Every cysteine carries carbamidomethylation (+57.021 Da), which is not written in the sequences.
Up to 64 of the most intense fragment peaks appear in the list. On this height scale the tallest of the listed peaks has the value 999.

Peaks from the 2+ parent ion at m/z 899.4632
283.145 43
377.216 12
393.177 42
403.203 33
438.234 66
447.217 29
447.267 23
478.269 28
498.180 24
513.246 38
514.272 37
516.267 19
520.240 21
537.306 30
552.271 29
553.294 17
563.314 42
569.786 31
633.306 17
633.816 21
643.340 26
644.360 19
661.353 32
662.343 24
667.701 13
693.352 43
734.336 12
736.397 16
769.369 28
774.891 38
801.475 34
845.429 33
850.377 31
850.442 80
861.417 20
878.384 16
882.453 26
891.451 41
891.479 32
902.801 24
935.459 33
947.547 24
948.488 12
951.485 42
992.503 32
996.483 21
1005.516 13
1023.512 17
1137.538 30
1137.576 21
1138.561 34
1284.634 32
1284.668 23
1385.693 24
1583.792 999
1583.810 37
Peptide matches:
- ITPTTFWTNAINYQK (0.99)
Mods: none
Formula: C84H124N20O24
Monoisotopic mass: 1796.9097 Da
Explained intensity: 56%
Bonds covered: 9 of 14
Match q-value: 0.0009
Source protein: Outer membrane receptor for ferrienterochelin and colicins (SAMN05444388_102341, A0A1M5J1B1)
Taxon: Flavobacterium johnsoniae
Neutral mass: 1796.912 Da
Residues whose order the peaks leave open: I1-T2, P3-T4, A10-I11, Y13-K15
Peak identities: 1583.792: y13, 850.442: y7, 438.234: y3, 693.352: y11 2+, 951.485: y8, 661.353: b6, 1284.634: y10, 552.271: y4, 643.340: b6-H2O, 1385.693: y11, 633.816: y10-H2O 2+, 1137.576: y9, 633.306: int(PTTFW), 736.397: y6, 948.488: b8

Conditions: Sampled organism(s): Flavobacterium johnsoniae. Sample conditions: medium: CYE medium. Digestion was done with trypsin. The measurements were made on timsTOF Pro.